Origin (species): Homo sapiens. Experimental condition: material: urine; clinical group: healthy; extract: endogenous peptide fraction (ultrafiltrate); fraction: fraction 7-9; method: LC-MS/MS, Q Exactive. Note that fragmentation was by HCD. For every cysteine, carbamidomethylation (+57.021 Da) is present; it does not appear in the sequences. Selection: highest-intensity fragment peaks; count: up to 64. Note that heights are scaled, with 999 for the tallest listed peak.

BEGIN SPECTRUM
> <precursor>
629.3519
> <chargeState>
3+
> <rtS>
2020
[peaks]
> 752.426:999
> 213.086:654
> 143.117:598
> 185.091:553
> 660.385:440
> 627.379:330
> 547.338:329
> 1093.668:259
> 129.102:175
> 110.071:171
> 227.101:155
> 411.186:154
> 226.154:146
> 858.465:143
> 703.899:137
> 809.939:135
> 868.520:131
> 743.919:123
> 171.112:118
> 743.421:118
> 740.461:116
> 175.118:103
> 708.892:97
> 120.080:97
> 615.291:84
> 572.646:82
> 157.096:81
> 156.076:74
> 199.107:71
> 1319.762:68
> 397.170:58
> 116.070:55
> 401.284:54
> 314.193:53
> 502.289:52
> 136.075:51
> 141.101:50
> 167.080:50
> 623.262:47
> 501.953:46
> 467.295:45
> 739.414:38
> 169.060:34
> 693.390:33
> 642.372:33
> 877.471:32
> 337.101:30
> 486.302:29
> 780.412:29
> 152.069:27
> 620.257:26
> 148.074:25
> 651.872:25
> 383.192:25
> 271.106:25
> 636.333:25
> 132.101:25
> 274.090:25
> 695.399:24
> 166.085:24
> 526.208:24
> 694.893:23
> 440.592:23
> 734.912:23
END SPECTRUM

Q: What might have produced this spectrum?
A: GLPDPSPEPKQLPELIR (99%)

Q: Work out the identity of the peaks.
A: 143.117 a2; 157.096 internal PS-CO; 167.080 internal PS-H2O; 171.112 b2; 175.118 y1; 185.091 internal PS; 199.107 internal PE-CO; 213.086 internal PD; 226.154 internal PK; 227.101 internal PE; 314.193 y5²⁺; 383.192 b4; 397.170 internal PDPS; 401.284 y3; 411.186 internal PSPE; 467.295 internal PKQL; 547.338 y9²⁺; 572.646 y15³⁺; 623.262 internal PDPSPE; 627.379 y5; 636.333 internal PSPEPK; 651.872 y11-NH3²⁺; 660.385 y11²⁺; 693.390 internal PEPKQL; 694.893 y12-H2O²⁺; 695.399 y12-H2O²⁺ 13C; 703.899 y12²⁺; 740.461 y6; 743.421 y13-H2O²⁺; 743.919 y13-NH3²⁺; 752.426 y13²⁺; 809.939 y14²⁺; 858.465 y15²⁺; 868.520 y7; 1093.668 y9; 1319.762 y11